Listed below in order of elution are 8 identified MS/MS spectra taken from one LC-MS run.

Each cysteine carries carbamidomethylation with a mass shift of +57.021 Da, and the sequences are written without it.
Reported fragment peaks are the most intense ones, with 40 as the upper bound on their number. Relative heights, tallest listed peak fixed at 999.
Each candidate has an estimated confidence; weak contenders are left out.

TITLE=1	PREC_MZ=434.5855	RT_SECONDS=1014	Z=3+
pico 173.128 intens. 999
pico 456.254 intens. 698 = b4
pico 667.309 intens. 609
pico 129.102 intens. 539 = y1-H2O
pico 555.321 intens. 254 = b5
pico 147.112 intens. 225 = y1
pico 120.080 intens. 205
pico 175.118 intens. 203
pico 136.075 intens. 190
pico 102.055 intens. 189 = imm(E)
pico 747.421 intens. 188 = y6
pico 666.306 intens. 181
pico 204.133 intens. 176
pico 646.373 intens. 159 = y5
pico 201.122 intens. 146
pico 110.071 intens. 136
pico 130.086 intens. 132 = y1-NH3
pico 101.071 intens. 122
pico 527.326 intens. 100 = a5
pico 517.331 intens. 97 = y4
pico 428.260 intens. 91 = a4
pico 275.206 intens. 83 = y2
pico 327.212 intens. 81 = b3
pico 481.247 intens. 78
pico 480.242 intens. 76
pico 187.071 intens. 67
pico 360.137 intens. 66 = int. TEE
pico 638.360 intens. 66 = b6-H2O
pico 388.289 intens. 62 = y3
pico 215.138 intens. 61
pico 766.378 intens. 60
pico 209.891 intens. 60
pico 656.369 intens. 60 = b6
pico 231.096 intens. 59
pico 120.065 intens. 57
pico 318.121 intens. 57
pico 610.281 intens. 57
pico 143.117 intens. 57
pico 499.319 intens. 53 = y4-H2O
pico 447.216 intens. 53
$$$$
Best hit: RLGEVTEELKK
Conf.: very strong, 99%
Competing matches: nothing close

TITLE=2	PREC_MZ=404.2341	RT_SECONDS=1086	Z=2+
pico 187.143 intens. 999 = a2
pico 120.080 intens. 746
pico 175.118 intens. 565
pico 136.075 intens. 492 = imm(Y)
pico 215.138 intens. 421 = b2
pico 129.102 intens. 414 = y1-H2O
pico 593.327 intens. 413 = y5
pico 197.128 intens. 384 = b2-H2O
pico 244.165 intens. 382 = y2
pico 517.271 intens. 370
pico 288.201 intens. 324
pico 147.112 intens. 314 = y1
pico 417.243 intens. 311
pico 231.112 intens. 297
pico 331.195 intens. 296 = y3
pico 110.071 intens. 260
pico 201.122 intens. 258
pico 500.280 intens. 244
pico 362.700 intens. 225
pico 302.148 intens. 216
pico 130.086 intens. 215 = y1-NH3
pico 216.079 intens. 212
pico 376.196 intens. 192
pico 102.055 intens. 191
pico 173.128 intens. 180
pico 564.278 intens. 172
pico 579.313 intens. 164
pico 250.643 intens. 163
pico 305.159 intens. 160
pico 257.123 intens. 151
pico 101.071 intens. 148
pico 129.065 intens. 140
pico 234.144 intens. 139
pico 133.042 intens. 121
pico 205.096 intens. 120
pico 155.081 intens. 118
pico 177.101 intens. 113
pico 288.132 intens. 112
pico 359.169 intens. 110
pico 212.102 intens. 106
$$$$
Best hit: TIYVSPK
Conf.: strong, 95%
Competing matches: nothing close

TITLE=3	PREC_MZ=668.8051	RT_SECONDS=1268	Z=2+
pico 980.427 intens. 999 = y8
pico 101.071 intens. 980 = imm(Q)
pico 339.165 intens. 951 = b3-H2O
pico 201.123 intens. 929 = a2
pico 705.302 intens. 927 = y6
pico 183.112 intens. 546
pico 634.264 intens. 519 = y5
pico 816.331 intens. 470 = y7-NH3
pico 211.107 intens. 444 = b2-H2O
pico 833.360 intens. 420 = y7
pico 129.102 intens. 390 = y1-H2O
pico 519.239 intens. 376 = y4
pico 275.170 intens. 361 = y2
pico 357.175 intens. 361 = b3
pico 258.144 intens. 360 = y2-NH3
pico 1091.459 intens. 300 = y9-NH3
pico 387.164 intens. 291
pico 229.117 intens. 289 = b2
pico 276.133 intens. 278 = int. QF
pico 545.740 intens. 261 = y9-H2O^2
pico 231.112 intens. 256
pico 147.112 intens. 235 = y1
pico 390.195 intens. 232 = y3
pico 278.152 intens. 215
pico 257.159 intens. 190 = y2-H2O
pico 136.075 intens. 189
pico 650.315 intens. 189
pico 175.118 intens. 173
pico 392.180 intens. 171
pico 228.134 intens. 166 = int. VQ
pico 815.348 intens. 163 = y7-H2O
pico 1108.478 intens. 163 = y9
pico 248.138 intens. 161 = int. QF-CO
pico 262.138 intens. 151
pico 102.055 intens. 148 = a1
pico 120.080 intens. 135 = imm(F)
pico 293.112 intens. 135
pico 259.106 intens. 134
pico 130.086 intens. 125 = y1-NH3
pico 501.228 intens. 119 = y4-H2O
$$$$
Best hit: EVQFQADEDQK
Conf.: very strong, 99%
Competing matches: nothing close

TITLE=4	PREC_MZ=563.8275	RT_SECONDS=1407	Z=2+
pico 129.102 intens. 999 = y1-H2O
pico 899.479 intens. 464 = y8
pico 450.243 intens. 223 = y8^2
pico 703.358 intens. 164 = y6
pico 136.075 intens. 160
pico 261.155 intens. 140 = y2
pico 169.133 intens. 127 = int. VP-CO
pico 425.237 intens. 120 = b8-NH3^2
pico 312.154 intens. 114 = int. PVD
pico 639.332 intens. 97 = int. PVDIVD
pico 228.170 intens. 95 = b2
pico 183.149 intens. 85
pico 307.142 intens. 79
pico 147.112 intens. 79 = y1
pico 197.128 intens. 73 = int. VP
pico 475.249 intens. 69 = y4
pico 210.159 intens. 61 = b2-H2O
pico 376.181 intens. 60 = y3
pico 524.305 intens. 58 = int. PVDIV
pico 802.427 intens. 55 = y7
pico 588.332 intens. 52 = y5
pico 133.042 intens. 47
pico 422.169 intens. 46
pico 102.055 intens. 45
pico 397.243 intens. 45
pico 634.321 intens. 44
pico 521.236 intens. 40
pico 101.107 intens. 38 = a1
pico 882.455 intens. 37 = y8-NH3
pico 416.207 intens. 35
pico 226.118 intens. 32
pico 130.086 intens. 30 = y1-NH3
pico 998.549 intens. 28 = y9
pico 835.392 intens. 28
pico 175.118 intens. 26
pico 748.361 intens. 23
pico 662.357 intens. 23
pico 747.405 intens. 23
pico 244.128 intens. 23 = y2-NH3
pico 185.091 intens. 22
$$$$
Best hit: KVPVDIVDNK
Conf.: very strong, 99%
Competing matches: nothing close

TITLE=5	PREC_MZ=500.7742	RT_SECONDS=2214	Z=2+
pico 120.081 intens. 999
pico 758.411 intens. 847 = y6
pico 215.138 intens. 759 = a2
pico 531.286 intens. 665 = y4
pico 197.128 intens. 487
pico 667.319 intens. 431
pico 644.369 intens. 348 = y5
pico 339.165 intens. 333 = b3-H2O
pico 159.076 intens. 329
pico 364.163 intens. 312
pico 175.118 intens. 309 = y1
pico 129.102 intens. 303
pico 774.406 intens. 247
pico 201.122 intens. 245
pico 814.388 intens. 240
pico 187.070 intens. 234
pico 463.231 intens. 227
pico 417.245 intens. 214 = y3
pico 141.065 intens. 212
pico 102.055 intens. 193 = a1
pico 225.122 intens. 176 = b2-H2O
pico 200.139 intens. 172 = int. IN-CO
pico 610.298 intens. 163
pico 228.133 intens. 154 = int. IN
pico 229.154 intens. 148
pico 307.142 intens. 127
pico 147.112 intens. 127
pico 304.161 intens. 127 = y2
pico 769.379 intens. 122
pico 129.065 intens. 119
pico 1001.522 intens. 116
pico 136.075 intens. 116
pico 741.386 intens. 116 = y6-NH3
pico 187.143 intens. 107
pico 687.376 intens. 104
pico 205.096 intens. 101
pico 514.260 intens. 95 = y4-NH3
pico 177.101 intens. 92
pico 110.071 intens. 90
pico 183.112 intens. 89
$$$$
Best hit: EINLNLER
Conf.: very strong, 99%
Competing matches: nothing close
Probably mixed in: GEFGFVGCK, charge 2, m/z 500.73; its peaks: y1 = 147.11; b2 = 187.07; y2 = 307.14; y3 = 364.16; y4 = 463.23; y5 = 610.30; y6 = 667.32; y7 = 814.39

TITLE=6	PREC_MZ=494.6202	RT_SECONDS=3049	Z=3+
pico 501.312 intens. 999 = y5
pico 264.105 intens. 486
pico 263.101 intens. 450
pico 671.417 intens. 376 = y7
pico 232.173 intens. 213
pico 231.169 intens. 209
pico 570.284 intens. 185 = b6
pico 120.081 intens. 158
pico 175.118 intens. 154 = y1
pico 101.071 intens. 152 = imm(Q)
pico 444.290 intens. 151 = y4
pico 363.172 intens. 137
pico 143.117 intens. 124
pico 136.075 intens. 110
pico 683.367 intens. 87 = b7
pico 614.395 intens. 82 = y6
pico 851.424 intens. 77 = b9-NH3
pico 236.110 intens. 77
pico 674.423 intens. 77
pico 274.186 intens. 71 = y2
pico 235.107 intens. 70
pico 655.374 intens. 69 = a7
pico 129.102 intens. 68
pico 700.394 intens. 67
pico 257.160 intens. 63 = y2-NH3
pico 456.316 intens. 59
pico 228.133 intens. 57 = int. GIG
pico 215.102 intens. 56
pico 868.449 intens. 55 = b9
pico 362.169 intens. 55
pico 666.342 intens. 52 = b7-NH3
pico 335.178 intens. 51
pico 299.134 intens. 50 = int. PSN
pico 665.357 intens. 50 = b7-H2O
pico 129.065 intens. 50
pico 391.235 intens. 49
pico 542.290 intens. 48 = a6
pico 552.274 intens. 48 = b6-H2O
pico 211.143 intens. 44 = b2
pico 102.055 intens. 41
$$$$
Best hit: LPSNTGLQGIGGIVR
Conf.: very strong, 99%
Competing matches: nothing close

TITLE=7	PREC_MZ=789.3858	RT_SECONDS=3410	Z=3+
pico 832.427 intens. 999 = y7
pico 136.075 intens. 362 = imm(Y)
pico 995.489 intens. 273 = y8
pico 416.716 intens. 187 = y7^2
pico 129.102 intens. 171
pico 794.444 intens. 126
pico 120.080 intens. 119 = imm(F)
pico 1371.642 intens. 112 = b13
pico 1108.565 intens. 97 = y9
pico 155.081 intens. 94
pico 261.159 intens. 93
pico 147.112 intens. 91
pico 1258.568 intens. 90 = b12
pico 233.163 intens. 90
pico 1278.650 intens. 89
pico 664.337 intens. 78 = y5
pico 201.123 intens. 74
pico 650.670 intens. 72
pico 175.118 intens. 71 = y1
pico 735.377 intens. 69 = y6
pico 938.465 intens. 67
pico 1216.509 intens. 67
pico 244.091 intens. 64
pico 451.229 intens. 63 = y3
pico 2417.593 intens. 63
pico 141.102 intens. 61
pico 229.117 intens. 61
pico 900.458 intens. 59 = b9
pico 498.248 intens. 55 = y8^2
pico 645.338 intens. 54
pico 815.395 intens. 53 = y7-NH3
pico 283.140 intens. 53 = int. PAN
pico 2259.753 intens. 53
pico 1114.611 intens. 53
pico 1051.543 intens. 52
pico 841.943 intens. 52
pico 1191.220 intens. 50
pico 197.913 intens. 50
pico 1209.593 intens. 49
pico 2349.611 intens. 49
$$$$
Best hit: KTPSGMANLNDELYPANVFER
Conf.: strong, 90%
Competing matches: nothing close

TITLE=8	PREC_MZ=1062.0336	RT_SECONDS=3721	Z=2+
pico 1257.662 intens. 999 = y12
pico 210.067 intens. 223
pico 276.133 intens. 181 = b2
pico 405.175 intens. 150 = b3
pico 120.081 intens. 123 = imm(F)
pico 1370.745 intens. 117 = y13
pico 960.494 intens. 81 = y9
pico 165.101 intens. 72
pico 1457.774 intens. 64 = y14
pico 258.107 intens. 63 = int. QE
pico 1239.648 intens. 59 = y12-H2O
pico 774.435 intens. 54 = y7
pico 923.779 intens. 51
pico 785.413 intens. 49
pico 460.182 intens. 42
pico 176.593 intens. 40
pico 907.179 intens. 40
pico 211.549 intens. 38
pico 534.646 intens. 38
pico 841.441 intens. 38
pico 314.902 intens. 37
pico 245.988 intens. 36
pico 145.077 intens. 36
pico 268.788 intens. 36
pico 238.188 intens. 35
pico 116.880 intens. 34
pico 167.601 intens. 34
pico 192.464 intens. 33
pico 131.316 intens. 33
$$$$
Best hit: FQEFNSLPVTGELDQATVK
Conf.: strong, 90%
Competing matches: nothing close

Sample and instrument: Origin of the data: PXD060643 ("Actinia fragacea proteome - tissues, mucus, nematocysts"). Material from Actinia fragacea was analysed. Experimental condition: extract: SDT buffer protein extract, trypsin digest. Enzymatic digestion was performed using trypsin. Instrument = Q Exactive HF.